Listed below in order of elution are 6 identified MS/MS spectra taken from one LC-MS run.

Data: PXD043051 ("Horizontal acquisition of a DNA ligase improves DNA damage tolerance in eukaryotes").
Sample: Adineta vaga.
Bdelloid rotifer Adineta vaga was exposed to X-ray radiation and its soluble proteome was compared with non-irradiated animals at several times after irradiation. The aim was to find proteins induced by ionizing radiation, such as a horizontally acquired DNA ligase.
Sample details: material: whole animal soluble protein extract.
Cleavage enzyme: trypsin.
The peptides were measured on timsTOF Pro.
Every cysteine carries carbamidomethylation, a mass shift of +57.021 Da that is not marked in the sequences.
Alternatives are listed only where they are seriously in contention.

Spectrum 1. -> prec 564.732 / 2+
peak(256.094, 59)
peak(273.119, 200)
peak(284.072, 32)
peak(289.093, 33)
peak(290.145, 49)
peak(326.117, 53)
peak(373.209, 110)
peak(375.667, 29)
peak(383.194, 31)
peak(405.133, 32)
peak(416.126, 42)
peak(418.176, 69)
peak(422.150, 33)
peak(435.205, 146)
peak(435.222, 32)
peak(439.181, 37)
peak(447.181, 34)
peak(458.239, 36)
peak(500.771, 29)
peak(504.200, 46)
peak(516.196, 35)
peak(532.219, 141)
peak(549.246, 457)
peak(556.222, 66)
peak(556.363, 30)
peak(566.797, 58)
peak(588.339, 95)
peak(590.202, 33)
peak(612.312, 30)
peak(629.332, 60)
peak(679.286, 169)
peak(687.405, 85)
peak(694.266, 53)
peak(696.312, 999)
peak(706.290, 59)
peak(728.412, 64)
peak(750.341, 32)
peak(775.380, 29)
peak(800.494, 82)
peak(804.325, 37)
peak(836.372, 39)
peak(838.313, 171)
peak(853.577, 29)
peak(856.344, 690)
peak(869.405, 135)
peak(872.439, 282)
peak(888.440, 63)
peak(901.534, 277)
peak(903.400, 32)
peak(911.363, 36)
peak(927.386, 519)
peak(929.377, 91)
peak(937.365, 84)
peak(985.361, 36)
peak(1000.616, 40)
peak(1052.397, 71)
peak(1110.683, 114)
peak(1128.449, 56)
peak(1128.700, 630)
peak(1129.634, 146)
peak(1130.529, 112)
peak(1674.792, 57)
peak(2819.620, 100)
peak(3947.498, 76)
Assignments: 435.205 = y(3) +CQK, 549.246 = y(4) +N, 696.312 = y(5) +F, 856.344 = y(6) +C, 927.386 = y(7) +A, 273.119 = b(3) +SNA, 694.266 = b(6) +CFN, 418.176 = y(3)-NH3, 532.219 = y(4)-NH3, 679.286 = y(5)-NH3, 256.094 = b(3)-NH3, 416.126 = b(4)-NH3, 556.222 = p-NH3++, 422.150 = internal CFN
Leading candidate: SNACFNCQK
Match confidence: 0.99

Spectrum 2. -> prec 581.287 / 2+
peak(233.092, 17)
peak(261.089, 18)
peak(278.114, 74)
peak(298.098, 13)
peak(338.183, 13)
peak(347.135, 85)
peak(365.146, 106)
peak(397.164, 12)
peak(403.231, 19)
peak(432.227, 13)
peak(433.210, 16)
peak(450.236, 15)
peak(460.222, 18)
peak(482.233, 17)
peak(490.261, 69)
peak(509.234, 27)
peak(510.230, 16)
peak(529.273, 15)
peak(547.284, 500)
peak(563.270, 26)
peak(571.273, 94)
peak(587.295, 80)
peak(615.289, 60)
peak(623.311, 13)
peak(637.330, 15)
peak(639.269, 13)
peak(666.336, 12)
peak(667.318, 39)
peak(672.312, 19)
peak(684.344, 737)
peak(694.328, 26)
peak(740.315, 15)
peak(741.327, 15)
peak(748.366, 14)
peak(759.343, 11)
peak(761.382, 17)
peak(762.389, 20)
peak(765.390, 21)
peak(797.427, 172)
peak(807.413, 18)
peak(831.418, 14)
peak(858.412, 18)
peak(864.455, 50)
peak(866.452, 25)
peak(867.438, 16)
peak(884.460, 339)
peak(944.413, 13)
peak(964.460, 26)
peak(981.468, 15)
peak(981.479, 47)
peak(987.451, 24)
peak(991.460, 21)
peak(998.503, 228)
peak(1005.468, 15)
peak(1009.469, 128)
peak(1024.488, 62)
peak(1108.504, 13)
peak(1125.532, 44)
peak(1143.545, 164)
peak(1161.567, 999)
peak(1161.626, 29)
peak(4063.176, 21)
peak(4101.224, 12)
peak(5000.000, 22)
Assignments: 403.231 = y(3) +VER, 490.261 = y(4) +S, 547.284 = y(5) +G, 684.344 = y(6) +H, 797.427 = y(7) +L, 884.460 = y(8) +S, 998.503 = y(9) +N, 278.114 = b(2) +YN, 365.146 = b(3) +S, 615.289 = b(5) +LH, 672.312 = b(6) +G, 759.343 = b(7) +S, 858.412 = b(8) +V, 987.451 = b(9) +E, 529.273 = y(5)-H2O, 666.336 = y(6)-H2O, 667.318 = y(6)-NH3, 866.452 = y(8)-H2O, 867.438 = y(8)-NH3, 981.479 = y(9)-NH3, 261.089 = b(2)-NH3, 347.135 = b(3)-H2O, 460.222 = b(4)-H2O, 741.327 = b(7)-H2O, 587.295 = a(5), 1161.567 = p, 338.183 = internal SLH
Leading candidate: YNSLHGSVER
Match confidence: 0.99

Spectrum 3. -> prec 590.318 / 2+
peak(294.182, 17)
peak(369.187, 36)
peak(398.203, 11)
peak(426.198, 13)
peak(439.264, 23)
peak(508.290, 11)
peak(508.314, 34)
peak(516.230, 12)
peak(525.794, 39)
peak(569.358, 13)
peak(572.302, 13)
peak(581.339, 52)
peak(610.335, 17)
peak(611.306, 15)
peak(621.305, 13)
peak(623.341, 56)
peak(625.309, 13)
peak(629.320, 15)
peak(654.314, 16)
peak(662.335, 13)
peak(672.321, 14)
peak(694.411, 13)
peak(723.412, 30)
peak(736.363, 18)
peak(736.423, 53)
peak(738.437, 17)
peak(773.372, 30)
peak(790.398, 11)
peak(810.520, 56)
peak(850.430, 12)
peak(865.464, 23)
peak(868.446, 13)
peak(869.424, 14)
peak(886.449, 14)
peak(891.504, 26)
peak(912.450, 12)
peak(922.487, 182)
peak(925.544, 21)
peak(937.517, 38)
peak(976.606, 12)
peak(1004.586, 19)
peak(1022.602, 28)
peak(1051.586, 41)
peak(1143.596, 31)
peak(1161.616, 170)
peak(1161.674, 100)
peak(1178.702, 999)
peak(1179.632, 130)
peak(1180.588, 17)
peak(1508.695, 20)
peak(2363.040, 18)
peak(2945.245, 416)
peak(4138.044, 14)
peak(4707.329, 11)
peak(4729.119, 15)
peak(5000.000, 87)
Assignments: 294.182 = y(2) +FK, 508.314 = y(4) +TL, 623.341 = y(5) +D, 736.423 = y(6) +I, 865.464 = y(7) +E, 922.487 = y(8) +G, 525.794 = y(9)++ +K, 672.321 = b(6), 773.372 = b(7) +T, 886.449 = b(8) +L, 426.198 = b(4)-H2O, 654.314 = b(6)-H2O, 868.446 = b(8)-H2O, 869.424 = b(8)-NH3, 1179.632 = p
Leading candidate: EKGEIDTLFK
Match confidence: 0.99
Probably mixed in: RPDQLIPAIR (2+, m/z 589.85): 369.187 = b(3), 610.335 = b(5), 723.412 = b(6), 810.520 = y(7), 891.504 = b(8), 925.544 = y(8), 1004.586 = b(9), 1022.602 = y(9)

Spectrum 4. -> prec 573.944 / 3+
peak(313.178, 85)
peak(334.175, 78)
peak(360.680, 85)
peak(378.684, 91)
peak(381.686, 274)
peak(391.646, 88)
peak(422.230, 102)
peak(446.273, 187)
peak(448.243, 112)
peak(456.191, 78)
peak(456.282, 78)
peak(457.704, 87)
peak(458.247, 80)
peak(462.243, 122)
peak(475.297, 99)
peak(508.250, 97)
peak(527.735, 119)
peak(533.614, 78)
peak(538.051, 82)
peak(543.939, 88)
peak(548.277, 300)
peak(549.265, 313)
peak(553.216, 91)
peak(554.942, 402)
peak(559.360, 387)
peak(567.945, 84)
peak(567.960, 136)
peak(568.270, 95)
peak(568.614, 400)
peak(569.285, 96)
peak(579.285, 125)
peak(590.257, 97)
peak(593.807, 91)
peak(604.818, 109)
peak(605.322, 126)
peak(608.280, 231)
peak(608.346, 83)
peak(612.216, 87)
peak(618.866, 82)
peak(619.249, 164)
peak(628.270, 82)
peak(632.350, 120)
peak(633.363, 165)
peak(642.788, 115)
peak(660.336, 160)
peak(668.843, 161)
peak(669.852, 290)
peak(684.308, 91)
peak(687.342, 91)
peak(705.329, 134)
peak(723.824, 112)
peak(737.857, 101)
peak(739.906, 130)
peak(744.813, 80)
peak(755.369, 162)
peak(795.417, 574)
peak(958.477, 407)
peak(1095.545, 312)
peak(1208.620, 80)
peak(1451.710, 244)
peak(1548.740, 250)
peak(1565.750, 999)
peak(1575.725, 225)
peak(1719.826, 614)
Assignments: 462.243 = y(3) +WTR, 632.350 = y(5) +GL, 795.417 = y(6) +Y, 958.477 = y(7) +Y, 1095.545 = y(8) +H, 548.277 = y(8)++, 1208.620 = y(9) +I, 604.818 = y(9)++, 668.843 = y(10)++ +Q, 1451.710 = y(11) +D, 1565.750 = y(12) +N, 554.942 = y(13)+++ +P, 381.686 = b(7)++, 660.336 = y(10)-NH3++, 1548.740 = y(12)-NH3, 567.945 = p-H2O+++, 568.270 = p-NH3+++, 1719.826 = p, 334.175 = internal YGL, 705.329 = internal PNDQIH, 605.322 = y(9)++ isotope
Leading candidate: GPNDQIHYYGLWTR
Match confidence: 0.99

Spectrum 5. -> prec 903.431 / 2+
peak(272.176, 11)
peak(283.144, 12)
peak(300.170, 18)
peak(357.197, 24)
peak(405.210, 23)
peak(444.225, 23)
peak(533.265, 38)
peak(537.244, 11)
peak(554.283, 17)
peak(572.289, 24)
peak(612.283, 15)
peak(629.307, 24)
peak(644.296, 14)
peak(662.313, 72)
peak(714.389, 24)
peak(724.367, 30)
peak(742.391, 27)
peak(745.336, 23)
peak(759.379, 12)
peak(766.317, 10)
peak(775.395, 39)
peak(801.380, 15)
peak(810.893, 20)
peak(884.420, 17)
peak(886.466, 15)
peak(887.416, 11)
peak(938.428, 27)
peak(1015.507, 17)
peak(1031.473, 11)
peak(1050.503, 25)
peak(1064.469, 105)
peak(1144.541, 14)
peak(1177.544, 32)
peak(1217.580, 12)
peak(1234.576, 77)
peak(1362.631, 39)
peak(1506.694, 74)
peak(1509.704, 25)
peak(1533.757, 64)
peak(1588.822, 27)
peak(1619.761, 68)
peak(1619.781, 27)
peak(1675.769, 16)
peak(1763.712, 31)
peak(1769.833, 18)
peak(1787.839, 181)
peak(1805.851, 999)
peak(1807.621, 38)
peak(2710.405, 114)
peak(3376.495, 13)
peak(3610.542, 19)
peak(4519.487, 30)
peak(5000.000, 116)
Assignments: 405.210 = y(3) +TER, 533.265 = y(4) +Q, 662.313 = y(5) +E, 775.395 = y(6) +I, 1064.469 = y(8) +CE, 1177.544 = y(9) +L, 1234.576 = y(10) +G, 1362.631 = y(11) +Q, 1506.694 = y(13) +GS, 1619.761 = y(14) +L, 300.170 = b(2) +WL, 357.197 = b(3) +G, 444.225 = b(4) +S, 572.289 = b(5) +Q, 629.307 = b(6) +G, 742.391 = b(7) +L, 1031.473 = b(9) +CE, 1144.541 = b(10) +I, 644.296 = y(5)-H2O, 887.416 = y(7)-NH3, 745.336 = y(13)-NH3++, 801.380 = y(14)-H2O++, 554.283 = b(5)-H2O, 612.283 = b(6)-NH3, 724.367 = b(7)-H2O, 884.420 = b(8)-H2O, 272.176 = a(2), 1805.851 = p
Leading candidate: WLGSQGLCEIEQTER
Match confidence: 0.99

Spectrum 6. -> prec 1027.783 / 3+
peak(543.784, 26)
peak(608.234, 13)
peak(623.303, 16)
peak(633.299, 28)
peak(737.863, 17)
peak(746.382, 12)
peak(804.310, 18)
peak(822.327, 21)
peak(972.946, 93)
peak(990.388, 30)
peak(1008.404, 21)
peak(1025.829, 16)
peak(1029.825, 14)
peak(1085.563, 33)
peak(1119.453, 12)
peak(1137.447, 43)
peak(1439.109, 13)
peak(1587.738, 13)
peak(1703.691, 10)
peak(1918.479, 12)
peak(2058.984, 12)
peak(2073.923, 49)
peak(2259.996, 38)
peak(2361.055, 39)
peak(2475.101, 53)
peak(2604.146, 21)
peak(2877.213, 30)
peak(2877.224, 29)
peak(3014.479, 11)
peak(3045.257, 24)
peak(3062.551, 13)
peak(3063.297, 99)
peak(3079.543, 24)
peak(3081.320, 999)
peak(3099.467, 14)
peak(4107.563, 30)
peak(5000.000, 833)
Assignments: 633.299 = y(5), 746.382 = y(6) +I, 1085.563 = y(9) +PEL, 623.303 = y(10)++ +C, 1587.738 = y(13) +NLD, 972.946 = y(16)++ +PEM, 2073.923 = y(17) +E, 2259.996 = y(18) +W, 2361.055 = y(19) +T, 2475.101 = y(20) +N, 2604.146 = y(21) +E, 2877.224 = y(24) +GDT, 1439.109 = y(24)++, 822.327 = b(8), 1008.404 = b(9) +W, 1137.447 = b(10) +E, 804.310 = b(8)-H2O, 990.388 = b(9)-H2O, 1703.691 = b(15)-H2O, 3081.320 = p
Leading candidate: GFGDTENTWEPEMNLDCPELIADYHK
Match confidence: 0.90